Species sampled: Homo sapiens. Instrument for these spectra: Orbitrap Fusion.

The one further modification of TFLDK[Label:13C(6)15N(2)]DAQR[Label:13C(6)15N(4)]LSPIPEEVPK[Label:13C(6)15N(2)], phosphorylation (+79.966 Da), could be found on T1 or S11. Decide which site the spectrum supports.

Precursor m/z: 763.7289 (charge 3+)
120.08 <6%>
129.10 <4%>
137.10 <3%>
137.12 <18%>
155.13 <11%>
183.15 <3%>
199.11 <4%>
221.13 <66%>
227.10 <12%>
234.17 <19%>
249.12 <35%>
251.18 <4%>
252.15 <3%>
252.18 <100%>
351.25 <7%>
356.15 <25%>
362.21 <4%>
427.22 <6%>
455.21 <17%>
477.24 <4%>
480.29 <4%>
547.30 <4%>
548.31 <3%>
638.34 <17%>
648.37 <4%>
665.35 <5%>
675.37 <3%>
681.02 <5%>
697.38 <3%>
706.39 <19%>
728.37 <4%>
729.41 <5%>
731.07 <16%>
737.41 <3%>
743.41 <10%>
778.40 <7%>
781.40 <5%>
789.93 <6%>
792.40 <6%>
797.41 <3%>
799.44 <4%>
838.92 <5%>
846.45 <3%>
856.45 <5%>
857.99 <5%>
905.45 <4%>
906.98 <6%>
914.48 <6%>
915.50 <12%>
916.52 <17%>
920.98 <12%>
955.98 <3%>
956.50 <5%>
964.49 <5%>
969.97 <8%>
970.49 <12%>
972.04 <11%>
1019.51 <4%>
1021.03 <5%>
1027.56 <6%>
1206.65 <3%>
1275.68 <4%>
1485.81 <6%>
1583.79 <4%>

S11 is the modified position, so the peptide reads TFLDK[Label:13C(6)15N(2)]DAQR[Label:13C(6)15N(4)]LS[Phospho]PIPEEVPK[Label:13C(6)15N(2)]. The evidence from b2 at 249.12, y14^2 at 838.92 and y15^2 at 906.98 fits S11 and not T1.

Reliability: 0.99
Explained peaks: y1 (155.13) | y2 (252.18) | y3 (351.25) | y4 (480.29) | y6 (706.39) | y8 (916.52) | y13^2 (781.40) | y14^2 (838.92) | y15^2 (906.98) | y16^2 (964.49) | y17^2 (1021.03) | y17^3 (681.02) | b2 (249.12) | b3 (362.21) | b4 (477.24) | b6 (728.37) | b9^2 (547.30) | b10 (1206.65) | b13 (1583.79) | b13^2 (792.40) | b15^2 (905.45) | b16^2 (969.97) | b17^2 (1019.51) | y1-H2O (137.12) | y2-H2O (234.17) | y14-H3PO4^2 (789.93) | y15-H3PO4^2 (857.99) | y16-H3PO4^2 (915.50) | y16-NH3^2 (955.98) | y17-H3PO4^2 (972.04) | b11-H3PO4 (1275.68) | b11-H3PO4^2 (638.34) | b13-H3PO4 (1485.81) | b13-H3PO4^2 (743.41) | b15-H3PO4^2 (856.45) | b16-H3PO4^2 (920.98) | a2 (221.13) | p-H3PO4^3 (731.07) | internal PE-CO (199.11) | internal PE (227.10) | internal DK[Label:13C(6)15N(2)] (252.15) | internal PEE (356.15) | internal PEEV (455.21) | internal PIPEEV (665.35) | immonium F (120.08)